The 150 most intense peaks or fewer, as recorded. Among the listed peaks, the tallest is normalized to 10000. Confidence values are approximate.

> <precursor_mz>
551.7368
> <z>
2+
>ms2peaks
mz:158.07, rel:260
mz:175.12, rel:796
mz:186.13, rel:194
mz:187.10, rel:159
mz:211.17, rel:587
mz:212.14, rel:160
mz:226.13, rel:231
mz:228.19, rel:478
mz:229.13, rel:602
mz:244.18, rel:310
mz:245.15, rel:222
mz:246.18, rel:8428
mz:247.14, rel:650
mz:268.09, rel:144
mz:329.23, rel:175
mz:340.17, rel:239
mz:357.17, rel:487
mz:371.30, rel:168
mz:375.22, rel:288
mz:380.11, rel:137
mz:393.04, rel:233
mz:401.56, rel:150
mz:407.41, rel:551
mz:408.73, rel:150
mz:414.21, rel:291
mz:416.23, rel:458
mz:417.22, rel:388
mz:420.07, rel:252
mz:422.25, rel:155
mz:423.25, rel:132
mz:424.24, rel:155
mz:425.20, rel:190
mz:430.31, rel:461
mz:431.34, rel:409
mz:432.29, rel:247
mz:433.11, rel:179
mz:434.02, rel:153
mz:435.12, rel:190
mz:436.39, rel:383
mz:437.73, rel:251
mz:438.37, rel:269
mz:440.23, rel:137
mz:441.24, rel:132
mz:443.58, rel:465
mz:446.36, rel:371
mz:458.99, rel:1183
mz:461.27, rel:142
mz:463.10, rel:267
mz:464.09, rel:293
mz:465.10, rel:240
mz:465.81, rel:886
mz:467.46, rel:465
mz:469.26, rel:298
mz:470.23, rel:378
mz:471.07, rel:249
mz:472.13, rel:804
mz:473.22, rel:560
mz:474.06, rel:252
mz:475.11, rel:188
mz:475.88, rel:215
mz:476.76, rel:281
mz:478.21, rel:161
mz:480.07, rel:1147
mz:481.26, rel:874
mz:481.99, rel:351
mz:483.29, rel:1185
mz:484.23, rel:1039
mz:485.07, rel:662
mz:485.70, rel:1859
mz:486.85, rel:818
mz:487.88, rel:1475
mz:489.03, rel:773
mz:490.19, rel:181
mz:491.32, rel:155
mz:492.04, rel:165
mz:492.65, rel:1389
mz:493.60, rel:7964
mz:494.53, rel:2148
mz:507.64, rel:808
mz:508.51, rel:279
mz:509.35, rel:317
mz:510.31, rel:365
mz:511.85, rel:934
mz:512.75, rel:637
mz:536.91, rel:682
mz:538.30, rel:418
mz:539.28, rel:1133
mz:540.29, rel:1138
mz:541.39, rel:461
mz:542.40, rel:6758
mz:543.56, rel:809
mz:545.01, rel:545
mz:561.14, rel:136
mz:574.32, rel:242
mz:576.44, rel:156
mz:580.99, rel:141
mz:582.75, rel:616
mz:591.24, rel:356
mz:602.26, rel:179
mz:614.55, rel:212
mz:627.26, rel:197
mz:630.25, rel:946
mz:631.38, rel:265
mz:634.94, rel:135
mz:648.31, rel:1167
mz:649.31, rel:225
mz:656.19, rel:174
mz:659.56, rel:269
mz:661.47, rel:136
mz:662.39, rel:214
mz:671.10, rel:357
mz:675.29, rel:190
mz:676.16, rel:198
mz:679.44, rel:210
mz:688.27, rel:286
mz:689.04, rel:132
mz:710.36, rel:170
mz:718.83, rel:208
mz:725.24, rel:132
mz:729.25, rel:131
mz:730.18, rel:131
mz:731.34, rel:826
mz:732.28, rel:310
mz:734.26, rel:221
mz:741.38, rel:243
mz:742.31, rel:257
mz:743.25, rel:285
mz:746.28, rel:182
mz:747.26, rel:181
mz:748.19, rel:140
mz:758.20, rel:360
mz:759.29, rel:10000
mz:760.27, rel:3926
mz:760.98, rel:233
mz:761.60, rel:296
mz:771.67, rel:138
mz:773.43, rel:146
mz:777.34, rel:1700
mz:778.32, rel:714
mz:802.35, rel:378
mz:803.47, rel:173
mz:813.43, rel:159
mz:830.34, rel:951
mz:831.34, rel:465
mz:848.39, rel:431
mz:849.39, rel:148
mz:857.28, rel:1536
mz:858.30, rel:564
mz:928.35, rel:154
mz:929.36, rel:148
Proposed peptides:
1. AREGS(ph)FEAR 99%
Monoisotopic mass: 1101.4604 Da
Bond coverage: 4 of 8
Protein match: 1-phosphatidylinositol 4,5-bisphosphate phosphodiesterase gamma-1 (Plcg1, Q62077)
Taxon: Mus musculus
Observed mass: 1101.459 Da
Annotation: {"175.12": "y1", "246.18": "y2", "375.22": "y3", "414.21": "b4", "857.28": "b7", "591.24": "y5-H3PO4", "648.31": "y6-H3PO4", "777.34": "y7-H3PO4", "211.17": "b2-NH3", "340.17": "b3-NH3", "483.29": "b5-H3PO4", "630.25": "b6-H3PO4", "759.29": "b7-H3PO4", "830.34": "b8-H3PO4", "542.40": "parent-H2O 2+", "631.38": "b6-H3PO4 13C", "649.31": "y6-H3PO4 13C", "760.27": "b7-H3PO4 13C", "778.32": "y7-H3PO4 13C", "831.34": "b8-H3PO4 13C"}

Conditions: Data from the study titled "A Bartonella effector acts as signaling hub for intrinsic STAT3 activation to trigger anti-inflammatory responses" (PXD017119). Taxonomy: Mus musculus. Sample details: strain: JAWS II; extract: TiO2 phosphopeptide enrichment. The mass spectrometer used for acquisition was LTQ Orbitrap Elite. Expect fragment mass errors of up to 0.5 m/z.